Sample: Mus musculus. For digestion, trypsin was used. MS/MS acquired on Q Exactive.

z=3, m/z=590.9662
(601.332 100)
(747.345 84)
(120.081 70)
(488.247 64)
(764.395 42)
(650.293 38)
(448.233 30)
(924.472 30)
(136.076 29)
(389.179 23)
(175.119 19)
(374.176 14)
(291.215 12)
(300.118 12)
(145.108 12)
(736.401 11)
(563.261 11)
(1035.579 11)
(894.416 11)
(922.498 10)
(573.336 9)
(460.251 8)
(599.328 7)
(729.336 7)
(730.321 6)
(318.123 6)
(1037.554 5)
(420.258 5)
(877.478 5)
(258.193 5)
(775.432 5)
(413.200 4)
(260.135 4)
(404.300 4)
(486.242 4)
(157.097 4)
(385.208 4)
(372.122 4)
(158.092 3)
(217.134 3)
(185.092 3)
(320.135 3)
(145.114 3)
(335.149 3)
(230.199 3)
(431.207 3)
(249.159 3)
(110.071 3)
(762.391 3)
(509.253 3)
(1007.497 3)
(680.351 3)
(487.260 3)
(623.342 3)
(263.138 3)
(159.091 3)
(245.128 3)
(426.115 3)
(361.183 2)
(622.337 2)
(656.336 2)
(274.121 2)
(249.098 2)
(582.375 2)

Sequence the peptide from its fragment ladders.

The precursor at m/z 590.9662, charge 3+, has a neutral mass of 1769.877 Da.

y series read C-terminus first; origin at water plus a proton (19.018):
y1 175.119: +156.101 = R
y2 335.149: +160.030 = C(+57.02)
y3 448.233: +113.084 = L/I
y4 563.261: +115.028 = D
y5 650.293: +87.032 = S
y6 747.345: +97.052 = P
y7 894.416: +147.071 = F
y8 1007.497: +113.081 = L/I
Mass difference, last y ion to MH+: 763.39 = a gap (residues unknown)

b series from the N-terminal end, starting value H+ (1.007):
b1 260.135: +259.128 = D with the terminal +144.10
b2 389.179: +129.044 = E
b3 488.247: +99.068 = V
b4 601.332: +113.085 = L/I
b5 764.395: +163.063 = Y
b6 877.478: +113.083 = L/I

The peptide comes out as [iTRAQ4plex]-DEVLYLFPSDLC[Carbamidomethyl]R, calculated mass 1769.878 Da. The ladders do not distinguish L from I.

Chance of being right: 99%
Matched peaks: 601.332 [b4] | 747.345 [y6] | 120.081 [imm F] | 488.247 [b3] | 764.395 [b5] | 650.293 [y5] | 448.233 [y3] | 136.076 [imm Y] | 389.179 [b2] | 175.119 [y1] | 374.176 [y6++] | 300.118 [internal-PSD] | 145.108 [cleaved tag] | 736.401 [a5] | 563.261 [y4] | 894.416 [y7] | 573.336 [a4] | 460.251 [a3] | 729.336 [y6-H2O] | 730.321 [y6-NH3] | 318.123 [y2-NH3] | 877.478 [b6] | 413.200 [internal-PSDL] | 260.135 [b1] | 157.097 [internal-PS-CO] | 158.092 [y1-NH3] | 217.134 [internal-FP-CO] | 185.092 [internal-PS] | 335.149 [y2] | 431.207 [y3-NH3] | 1007.497 [y8] | 245.128 [internal-FP] | 361.183 [a2] | 274.121 [internal-LC[Carbamidomethyl]]